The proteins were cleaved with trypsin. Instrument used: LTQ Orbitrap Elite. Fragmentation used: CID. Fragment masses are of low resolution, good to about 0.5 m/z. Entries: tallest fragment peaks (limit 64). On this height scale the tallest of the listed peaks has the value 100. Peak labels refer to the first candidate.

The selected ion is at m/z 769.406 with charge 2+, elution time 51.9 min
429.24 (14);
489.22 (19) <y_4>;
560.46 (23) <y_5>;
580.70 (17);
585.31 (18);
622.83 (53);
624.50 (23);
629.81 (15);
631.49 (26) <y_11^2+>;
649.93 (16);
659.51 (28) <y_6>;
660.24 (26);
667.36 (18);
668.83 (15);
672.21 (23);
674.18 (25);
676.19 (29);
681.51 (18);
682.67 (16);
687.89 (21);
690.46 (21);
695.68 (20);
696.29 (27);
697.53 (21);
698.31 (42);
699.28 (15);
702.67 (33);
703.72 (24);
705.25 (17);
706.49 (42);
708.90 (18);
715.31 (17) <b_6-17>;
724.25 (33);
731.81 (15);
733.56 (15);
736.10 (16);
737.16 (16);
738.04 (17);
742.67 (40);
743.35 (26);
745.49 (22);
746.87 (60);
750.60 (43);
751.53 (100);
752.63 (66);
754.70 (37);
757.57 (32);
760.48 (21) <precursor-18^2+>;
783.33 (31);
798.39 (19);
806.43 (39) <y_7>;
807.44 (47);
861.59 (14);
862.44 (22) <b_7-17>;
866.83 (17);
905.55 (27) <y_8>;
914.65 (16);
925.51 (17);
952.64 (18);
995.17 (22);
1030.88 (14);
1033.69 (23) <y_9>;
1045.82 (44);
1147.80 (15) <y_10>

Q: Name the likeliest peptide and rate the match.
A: LYNNQVFVADNIK
Certainty: very high